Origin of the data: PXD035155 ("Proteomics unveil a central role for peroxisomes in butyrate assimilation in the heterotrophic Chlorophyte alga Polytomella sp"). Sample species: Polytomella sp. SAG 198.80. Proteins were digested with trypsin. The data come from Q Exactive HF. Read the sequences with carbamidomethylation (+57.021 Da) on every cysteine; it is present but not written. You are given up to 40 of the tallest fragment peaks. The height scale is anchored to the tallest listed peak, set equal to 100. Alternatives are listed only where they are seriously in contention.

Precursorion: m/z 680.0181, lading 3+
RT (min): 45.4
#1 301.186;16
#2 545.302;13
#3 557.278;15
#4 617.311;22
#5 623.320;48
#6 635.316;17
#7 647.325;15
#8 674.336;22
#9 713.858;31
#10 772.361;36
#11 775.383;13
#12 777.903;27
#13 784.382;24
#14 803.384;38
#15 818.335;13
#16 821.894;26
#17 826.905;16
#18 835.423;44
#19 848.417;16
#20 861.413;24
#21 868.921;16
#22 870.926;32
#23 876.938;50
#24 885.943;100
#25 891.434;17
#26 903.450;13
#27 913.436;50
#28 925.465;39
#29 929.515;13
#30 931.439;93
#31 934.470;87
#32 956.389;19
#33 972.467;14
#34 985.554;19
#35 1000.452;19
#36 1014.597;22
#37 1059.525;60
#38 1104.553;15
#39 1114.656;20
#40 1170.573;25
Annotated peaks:
301.19,y3
1000.45,y9
557.28,y10(2+)
713.86,y13(2+)
777.90,y14(2+)
835.42,y15(2+)
885.94,y16(2+)
934.47,y17(2+)
623.32,y17(3+)
826.91,y15-NH3(2+)
876.94,y16-H2O(2+)
925.47,y17-H2O(2+)
674.34,p-NH3(3+)
Shortlist:
#1 VAPTDKLSILGLTDFQPGK with a potassium ion in place of a proton (+37.956 Da) (unlocalised) (prob. 0.40)